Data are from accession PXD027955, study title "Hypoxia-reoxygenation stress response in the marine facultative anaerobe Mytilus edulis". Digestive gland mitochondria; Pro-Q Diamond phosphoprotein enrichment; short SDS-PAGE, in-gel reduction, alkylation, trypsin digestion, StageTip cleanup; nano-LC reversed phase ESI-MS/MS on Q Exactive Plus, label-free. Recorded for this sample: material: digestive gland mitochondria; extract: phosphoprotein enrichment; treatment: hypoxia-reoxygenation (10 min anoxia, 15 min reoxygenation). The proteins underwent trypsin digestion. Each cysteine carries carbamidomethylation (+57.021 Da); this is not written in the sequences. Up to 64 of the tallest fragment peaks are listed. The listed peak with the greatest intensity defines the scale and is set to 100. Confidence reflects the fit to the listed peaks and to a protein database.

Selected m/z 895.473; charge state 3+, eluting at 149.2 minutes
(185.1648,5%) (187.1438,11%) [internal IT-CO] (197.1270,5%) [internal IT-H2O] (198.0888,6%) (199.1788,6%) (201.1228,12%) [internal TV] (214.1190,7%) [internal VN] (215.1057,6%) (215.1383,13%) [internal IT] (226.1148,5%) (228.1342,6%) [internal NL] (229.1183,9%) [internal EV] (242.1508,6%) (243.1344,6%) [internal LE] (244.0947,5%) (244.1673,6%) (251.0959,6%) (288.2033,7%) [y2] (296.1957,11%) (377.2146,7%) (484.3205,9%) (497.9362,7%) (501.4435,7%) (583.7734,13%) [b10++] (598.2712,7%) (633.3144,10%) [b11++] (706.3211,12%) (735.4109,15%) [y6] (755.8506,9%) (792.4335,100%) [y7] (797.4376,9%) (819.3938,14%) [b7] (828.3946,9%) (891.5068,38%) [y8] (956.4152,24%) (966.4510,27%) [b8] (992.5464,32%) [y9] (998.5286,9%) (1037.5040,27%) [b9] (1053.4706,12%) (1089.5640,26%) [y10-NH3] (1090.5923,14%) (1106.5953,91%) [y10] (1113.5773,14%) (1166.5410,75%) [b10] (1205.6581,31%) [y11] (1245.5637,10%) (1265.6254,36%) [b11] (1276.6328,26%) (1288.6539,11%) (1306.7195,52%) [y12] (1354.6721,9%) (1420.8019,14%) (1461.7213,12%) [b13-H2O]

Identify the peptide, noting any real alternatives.
LPHNLEDFAEVITVNTVGSFNVIR - 0.99

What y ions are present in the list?
y2, y6, y7, y8, y9, y10, y11 and y12.

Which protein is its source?
3-hydroxyacyl-CoA dehydrogenase type-2 (MEDL_30138, A0A8S3SHT2), residues 105 to 128.

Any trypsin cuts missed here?
Missed cleavages: none.

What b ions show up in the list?
b7, b8, b9, b10 and b11.